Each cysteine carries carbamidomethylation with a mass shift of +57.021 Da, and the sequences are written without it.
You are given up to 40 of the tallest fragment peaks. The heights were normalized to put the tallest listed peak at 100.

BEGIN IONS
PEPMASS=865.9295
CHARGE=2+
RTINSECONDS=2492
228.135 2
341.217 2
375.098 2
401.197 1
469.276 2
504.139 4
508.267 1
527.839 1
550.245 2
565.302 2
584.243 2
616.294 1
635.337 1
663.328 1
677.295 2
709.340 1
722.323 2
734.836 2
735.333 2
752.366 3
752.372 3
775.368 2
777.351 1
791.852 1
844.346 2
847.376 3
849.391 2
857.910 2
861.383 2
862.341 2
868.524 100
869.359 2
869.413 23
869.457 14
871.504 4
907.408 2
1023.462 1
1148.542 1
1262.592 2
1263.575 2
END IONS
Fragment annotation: y5 (550.245); y6 (663.328); y8 (907.408); y10 (1148.542); y11 (1262.592); y13++ (752.366); b3 (228.135); b4 (341.217); b5 (469.276); b6-H2O (565.302)
Candidate sequences:
#1 GAVLQNQLDELDNSSK	90%
Mods: none | Formula: C71H119N21O29 | Calculated monoisotopic mass: 1729.8483 Da | Share of listed intensity explained: 9%

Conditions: Derived from Arabidopsis thaliana. The sample: extract: IgG bead affinity purification, in-gel tryptic digest. Peptides were generated by digestion with trypsin. These spectra were measured on maXis.